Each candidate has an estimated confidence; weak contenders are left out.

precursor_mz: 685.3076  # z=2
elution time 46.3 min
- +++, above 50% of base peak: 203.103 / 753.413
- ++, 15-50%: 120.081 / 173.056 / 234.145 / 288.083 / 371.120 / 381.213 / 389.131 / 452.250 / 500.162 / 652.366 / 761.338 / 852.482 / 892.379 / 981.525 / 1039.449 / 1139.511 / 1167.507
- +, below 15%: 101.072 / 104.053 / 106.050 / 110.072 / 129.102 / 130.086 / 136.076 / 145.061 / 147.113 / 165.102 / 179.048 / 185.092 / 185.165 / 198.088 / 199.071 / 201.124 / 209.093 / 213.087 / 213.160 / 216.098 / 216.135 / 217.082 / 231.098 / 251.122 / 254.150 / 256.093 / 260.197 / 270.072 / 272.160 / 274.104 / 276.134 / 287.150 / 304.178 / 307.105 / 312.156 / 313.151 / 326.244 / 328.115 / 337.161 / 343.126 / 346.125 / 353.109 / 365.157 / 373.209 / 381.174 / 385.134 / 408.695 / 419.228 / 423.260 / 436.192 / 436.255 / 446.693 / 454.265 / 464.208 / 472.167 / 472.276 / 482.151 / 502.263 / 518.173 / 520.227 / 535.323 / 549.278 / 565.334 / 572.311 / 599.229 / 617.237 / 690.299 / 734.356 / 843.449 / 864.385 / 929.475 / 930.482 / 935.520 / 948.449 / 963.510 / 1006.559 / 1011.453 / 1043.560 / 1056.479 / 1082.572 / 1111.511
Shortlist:
1. FRC[+57.0215]PEAMFQPS [0.99]
Chemical formula: C60H88N16O17S2 | Calculated monoisotopic mass: 1368.5955 Da | Matched intensity: 36% | Peptide ends: one end was not made by the enzyme | Order taken from the database: F1-R2, P4-E5
Peak identities: 101.072 -> immonium Q, 104.053 -> immonium M, 106.050 -> y1, 120.081 -> immonium F, 185.092 -> y2-H2O, 203.103 -> y2, 287.150 -> b2-NH3, 304.178 -> b2, 313.151 -> y3-H2O, 381.174 -> b6 2+, 446.693 -> b7 2+, 464.208 -> b3, 520.227 -> b8 2+, 690.299 -> b5, 761.338 -> b6, 864.385 -> a7, 892.379 -> b7, 1011.453 -> a8, 1039.449 -> b8, 1139.511 -> a9, 1167.507 -> b9

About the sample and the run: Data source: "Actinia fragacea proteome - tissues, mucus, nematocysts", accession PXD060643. Sample source (organism): Actinia fragacea. The sample: extract: SDT buffer protein extract, trypsin digest. Proteins were cut into peptides with trypsin. The peptide ions were fragmented by HCD; the mass spectrometer was Q Exactive HF.